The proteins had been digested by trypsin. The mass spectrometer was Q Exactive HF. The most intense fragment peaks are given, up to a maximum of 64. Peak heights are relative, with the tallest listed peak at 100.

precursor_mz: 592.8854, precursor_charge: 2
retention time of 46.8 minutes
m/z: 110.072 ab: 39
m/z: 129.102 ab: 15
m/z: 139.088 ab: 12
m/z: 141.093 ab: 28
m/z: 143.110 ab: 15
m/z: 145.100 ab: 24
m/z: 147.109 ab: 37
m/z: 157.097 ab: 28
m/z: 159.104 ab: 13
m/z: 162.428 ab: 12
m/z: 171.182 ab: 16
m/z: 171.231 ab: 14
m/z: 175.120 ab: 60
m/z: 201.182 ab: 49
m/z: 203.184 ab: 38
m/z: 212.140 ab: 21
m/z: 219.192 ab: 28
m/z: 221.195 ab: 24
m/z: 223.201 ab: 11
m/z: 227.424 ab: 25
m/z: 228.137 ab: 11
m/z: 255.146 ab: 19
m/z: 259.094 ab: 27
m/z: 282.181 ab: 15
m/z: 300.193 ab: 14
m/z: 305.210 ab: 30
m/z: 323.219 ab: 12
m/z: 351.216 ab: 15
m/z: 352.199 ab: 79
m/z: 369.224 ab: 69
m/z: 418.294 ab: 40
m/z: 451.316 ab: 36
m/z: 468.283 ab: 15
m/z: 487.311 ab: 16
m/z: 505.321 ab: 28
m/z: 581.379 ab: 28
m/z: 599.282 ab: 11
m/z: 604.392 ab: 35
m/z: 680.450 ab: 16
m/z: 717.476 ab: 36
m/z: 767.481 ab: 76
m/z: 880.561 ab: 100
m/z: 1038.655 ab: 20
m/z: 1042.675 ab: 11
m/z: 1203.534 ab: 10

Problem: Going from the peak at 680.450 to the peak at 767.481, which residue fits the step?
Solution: Here the gap is 87.031, a match for serine (S) with its residue mass of 87.032.

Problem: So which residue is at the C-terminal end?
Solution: Arginine, i.e. R.

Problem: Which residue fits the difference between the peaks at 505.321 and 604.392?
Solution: With a residue mass of 99.068, valine (V) matches the gap of 99.071.

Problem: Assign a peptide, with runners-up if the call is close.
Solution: [iTRAQ8plex]-LSVLVPPR
Confidence: 99%

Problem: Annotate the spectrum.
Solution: y3-NH3 at 352.20 | y7 at 767.48 | y3 at 369.22 | y1 at 175.12 | b1 at 418.29 | b4 at 717.48 | b3 at 604.39 | tag ion at 305.21 | b2 at 505.32 | y5 at 581.38 | y2-NH3 at 255.15 | y6 at 680.45 | b2-H2O at 487.31 | int(SVL-H2O) at 282.18 | y3-H2O at 351.22 | int(SVL) at 300.19

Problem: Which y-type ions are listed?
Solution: y1, y3, y5, y6 and y7.

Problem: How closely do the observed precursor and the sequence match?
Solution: The m/z should be 592.8871 in theory, so the error is -2.8 ppm.

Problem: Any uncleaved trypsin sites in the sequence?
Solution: There are none.